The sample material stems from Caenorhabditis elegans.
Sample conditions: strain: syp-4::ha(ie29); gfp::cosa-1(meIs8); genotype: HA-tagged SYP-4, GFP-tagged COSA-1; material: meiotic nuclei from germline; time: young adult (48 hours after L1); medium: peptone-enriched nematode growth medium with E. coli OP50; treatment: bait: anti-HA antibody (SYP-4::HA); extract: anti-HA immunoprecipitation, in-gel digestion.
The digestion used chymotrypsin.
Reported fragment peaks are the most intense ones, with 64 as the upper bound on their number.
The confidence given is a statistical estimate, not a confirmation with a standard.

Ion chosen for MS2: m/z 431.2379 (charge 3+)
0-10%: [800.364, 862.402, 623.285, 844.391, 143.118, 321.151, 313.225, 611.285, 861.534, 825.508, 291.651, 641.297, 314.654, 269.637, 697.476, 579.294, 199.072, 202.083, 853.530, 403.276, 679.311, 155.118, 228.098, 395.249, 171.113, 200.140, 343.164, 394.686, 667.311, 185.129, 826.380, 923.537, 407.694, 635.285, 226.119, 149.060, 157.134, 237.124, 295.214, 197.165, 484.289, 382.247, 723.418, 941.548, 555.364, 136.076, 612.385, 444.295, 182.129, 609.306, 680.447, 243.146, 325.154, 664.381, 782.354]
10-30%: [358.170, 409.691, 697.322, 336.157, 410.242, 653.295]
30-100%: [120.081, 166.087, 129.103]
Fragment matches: 120.081 (imm F); 143.118 (internal-GL-CO); 157.134 (internal-AL-CO); 166.087 (y1); 171.113 (internal-GL); 182.129 (b2-H2O); 185.129 (internal-AL); 200.140 (b2); 202.083 (internal-SN); 237.124 (y2); 243.146 (internal-NK); 295.214 (b3-H2O); 313.225 (b3); 410.242 (b4-NH3); 555.364 (b5); 612.385 (b6); 923.537 (b9-H2O); 941.548 (b9)
Best hit: KALNKGLESNAF [confident, 99%]
Elemental formula: C57H94N16O18; Intensity explained: 46%; Bond coverage: 7 of 11; Protein: Histone H1.4 (hil-4, O17536); Measured neutral mass: 1290.692 Da; Specificity: one end was not made by the enzyme